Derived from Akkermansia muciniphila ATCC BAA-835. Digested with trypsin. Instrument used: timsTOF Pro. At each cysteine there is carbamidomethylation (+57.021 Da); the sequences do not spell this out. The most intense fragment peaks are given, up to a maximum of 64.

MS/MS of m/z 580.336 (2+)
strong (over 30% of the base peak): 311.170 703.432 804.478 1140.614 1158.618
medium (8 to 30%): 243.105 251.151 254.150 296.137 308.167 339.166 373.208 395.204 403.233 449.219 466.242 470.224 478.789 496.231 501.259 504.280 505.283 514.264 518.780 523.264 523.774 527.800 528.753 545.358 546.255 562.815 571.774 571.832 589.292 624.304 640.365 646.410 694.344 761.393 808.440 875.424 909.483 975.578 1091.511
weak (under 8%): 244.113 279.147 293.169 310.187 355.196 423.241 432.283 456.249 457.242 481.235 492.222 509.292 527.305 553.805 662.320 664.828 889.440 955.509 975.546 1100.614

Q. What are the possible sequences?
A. ANGLTGTLTLAK (high, 99%)

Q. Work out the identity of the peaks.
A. [(243.105, "b3"), (339.166, "b4-NH3"), (373.208, "LTGT internal"), (432.283, "y4"), (457.242, "b5"), (478.789, "y10-H2O++"), (514.264, "b6"), (545.358, "y5"), (571.832, "parent-NH3++"), (646.410, "y6"), (703.432, "y7"), (804.478, "y8")]